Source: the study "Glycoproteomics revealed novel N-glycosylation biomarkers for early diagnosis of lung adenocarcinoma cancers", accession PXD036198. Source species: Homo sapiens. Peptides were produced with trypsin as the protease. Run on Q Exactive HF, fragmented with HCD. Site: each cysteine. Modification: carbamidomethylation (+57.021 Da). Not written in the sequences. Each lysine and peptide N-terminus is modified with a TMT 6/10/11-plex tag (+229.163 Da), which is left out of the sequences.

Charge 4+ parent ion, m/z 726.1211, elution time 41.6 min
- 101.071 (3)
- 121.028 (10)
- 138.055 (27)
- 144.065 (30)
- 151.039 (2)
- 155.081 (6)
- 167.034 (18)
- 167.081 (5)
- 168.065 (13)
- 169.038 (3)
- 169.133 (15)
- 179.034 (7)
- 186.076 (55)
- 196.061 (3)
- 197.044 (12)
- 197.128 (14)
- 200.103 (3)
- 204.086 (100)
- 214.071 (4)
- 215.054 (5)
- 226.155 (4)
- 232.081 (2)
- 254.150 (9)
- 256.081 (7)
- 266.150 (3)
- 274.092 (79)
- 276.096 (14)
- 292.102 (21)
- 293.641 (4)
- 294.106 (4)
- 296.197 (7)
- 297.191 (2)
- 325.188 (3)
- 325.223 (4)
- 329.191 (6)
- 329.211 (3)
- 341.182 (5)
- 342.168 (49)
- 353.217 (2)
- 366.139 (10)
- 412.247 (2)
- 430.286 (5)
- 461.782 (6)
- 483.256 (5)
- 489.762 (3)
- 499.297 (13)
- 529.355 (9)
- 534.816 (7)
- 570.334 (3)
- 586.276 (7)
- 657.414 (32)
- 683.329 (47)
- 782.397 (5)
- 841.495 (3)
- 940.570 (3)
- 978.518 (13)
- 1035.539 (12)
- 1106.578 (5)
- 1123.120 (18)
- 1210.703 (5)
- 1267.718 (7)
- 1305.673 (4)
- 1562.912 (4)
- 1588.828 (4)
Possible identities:
  TVVQPSVGAAAGPVVPPCPGR with O-linked sugar of composition HexNAc1Hex1NeuAc1 (+656.228 Da) (unlocalised) (confidence 90%)
Precursor neutral mass: 2900.455 Da
Interpreted peaks: 101.071 [imm. Q]; 138.055 [HexNAc fragment]; 144.065 [HexNAc fragment]; 155.081 [GP internal]; 168.065 [HexNAc-2H2O]; 169.133 [PV-CO internal]; 186.076 [HexNAc-H2O]; 197.128 [PV internal]; 200.103 [GAA internal]; 204.086 [HexNAc]; 254.150 [GPV internal]; 274.092 [NeuAc-H2O]; 292.102 [NeuAc]; 293.641 [y5^2+]; 296.197 [PVV internal]; 325.188 [VQP internal]; 329.191 [y3]; 341.182 [PSVG internal]; 342.168 [y6^2+]; 353.217 [GPVV internal]; 366.139 [HexHexNAc]; 430.286 [b2]; 483.256 [PSVGAA internal]; 489.762 [y9^2+]; 529.355 [b3]; 586.276 [y5]; 657.414 [b4]; 683.329 [y6]; 782.397 [y7]; 841.495 [b6]; 940.570 [b7]; 978.518 [y9]; 1035.539 [y10]; 1106.578 [y11]; 1123.120 [Y0^2+]; 1210.703 [b11]; 1267.718 [b12]; 1305.673 [y14]; 1562.912 [b15]; 1588.828 [y17]